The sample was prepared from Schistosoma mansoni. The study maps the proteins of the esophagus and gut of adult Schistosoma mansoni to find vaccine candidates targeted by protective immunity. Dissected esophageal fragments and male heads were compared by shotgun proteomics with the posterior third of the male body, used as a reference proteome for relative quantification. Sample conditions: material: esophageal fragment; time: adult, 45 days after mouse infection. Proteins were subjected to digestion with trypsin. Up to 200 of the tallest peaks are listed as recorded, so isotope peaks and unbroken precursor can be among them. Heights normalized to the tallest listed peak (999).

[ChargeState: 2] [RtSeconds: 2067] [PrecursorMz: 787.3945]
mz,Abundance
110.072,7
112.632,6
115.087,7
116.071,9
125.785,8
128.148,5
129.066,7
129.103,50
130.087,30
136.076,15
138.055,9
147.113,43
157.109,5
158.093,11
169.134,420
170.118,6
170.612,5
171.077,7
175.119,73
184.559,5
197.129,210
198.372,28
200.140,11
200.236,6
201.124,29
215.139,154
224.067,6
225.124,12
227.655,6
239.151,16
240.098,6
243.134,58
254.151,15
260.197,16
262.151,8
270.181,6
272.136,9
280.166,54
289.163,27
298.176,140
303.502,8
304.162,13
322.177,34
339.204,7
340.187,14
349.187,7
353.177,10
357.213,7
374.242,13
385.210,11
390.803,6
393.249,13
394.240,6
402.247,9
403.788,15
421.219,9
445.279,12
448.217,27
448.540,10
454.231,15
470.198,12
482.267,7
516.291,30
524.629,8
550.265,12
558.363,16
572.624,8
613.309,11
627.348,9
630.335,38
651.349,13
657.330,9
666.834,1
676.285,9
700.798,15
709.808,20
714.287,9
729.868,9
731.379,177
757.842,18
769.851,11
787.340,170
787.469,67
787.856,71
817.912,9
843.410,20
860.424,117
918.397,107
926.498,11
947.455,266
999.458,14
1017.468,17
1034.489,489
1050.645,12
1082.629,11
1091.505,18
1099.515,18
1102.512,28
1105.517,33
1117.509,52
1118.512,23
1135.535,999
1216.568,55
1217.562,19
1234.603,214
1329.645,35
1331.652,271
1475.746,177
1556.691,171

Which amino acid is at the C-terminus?
Arginine, R.

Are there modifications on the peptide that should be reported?
None.

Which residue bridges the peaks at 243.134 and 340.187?
They sit 97.053 apart, and that matches proline (P) (residue mass 97.053).

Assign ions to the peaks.
175.119 y1; 289.163 y2; 402.247 y3; 516.291 y4; 630.335 y5; 731.379 y6; 860.424 y7; 947.455 y8; 1034.489 y9; 1135.535 y10; 1234.603 y11; 1331.652 y12; 243.134 b2; 340.187 b3; 843.410 b8; 157.109 y1-H2O; 158.093 y1-NH3; 272.136 y2-NH3; 613.309 y5-NH3; 1017.468 y9-NH3; 657.330 y12-H2O 2+; 225.124 b2-H2O; 322.177 b3-H2O; 215.139 a2; 169.134 internal PV-CO; 197.129 internal PV; 201.124 internal VT; 280.166 internal PVT-H2O; 298.176 internal PVT; 385.210 internal PVTS

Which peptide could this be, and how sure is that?
ELPVTSSETNNINR
Probability: 0.99

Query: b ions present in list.
b2, b3 and b8.

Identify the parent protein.
Putative smap1 (A0A3Q0KNL1), residues 181 to 194; it is shared, with other genes numbering 1.